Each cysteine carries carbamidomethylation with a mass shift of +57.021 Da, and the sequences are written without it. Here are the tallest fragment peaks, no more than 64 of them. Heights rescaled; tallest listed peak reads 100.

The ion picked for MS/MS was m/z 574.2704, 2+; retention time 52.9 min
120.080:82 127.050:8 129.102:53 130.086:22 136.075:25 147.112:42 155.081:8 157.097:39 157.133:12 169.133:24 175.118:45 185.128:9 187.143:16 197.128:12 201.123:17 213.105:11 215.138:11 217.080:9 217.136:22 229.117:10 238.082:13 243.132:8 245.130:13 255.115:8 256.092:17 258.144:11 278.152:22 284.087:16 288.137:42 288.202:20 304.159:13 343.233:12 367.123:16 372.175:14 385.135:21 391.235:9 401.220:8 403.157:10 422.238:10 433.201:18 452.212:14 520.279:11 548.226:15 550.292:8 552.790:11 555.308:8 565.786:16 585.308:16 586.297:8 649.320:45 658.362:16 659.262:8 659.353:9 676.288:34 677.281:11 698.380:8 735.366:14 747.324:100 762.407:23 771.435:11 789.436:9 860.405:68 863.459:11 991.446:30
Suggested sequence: [+43.0058]-LMLAQDEER
Reliability: very high, 99%
Molecular formula: C46H78N14O18S
Calculated mass: 1146.5339 Da
Error: -6.7 ppm
Bond coverage: 8 of 8
Protein match: Exportin-T (XPOT, O43592)
Measured neutral mass: 1146.526 Da
Order not fixed by the main ion series: none
Ions assigned:
ion	m/z
a1	129.102
b1	157.097
y1	175.118
b2	288.137
y2	304.159
b3	401.220
y3	433.201
y4	548.226
y5-NH3	659.262
y5	676.288
y6	747.324
y7	860.405
y8	991.446

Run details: The sample was obtained from Homo sapiens. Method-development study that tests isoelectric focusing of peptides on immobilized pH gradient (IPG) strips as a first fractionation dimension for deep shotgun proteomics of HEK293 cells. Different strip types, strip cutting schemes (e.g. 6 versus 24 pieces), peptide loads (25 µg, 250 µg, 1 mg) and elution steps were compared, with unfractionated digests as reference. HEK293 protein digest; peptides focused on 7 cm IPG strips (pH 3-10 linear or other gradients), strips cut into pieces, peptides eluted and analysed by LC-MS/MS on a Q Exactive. Sample conditions: run type: fraction series; strain: HEK293; material: cells; dose: 1 mg peptide; fraction: 01. The digestion used trypsin. MS2 fragmentation method: HCD.